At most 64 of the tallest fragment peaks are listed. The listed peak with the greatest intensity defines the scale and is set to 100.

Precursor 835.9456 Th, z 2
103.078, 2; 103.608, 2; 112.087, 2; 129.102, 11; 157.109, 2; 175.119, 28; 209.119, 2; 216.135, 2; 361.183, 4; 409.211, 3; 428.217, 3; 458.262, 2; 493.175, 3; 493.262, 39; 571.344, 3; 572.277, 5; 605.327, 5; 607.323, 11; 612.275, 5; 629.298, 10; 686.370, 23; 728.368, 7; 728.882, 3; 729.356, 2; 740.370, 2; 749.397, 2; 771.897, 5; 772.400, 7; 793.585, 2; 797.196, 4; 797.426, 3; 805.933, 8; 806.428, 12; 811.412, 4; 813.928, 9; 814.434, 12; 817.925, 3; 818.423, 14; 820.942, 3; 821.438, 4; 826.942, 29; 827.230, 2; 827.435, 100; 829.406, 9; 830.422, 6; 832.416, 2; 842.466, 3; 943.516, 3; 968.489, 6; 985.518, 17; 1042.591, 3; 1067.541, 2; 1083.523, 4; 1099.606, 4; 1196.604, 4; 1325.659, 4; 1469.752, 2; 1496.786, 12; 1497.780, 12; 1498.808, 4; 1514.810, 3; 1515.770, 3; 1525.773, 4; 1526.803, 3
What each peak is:
* 175.12 = y1 +R
* 361.18 = y3 +GE
* 572.28 = y5 +PN
* 629.30 = y6 +G
* 728.37 = y7 +V
* 829.41 = y8 +T
* 985.52 = y9 +R
* 493.26 = y9++
* 607.32 = y11++ +LD
* 771.90 = y14++ +SIE
* 216.14 = b2 +KS
* 458.26 = b4 +IE
* 571.34 = b5 +L
* 686.37 = b6 +D
* 842.47 = b7 +R
* 943.52 = b8 +T
* 1042.59 = b9 +V
* 1099.61 = b10 +G
* 1496.79 = b14
* 157.11 = y1-H2O
* 612.28 = y6-NH3
* 811.41 = y8-H2O
* 968.49 = y9-NH3
* 1083.52 = y10-NH3
* 1196.60 = y11-NH3
* 1325.66 = y12-NH3
* 1525.77 = y14-NH3
* 740.37 = b14-NH3++
* 826.94 = p-H2O++
* 827.44 = p-NH3++
* 112.09 = R-NH3 immonium
* 772.40 = y14++ isotope
* 1497.78 = b14 isotope
Best candidate: KSIELDRTVGPNGER
Est. probability: 0.99
Mods: none | Elemental formula: C69H119N23O25 | Theoretical neutral mass: 1669.8747 Da | Precursor mass error: +1.1 ppm | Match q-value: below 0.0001 | From protein: Type II and III secretion system protein (Amuc_1098, B2UR39) | Residues: 312-326 | Protein's organism: Akkermansia muciniphila | Order not fixed by the main ion series: I3-E4, P11-N12, G13-E14

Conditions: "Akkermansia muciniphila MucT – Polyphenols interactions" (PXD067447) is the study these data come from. The biological source of the sample is Akkermansia muciniphila ATCC BAA-835. Experimental condition: strain: MucT (ATCC BAA-835); material: cells; medium: basal medium; treatment: vehicle control; time: 21 h. The digestion used trypsin. The peptide ions were fragmented by HCD; the mass spectrometer was Orbitrap Exploris 480.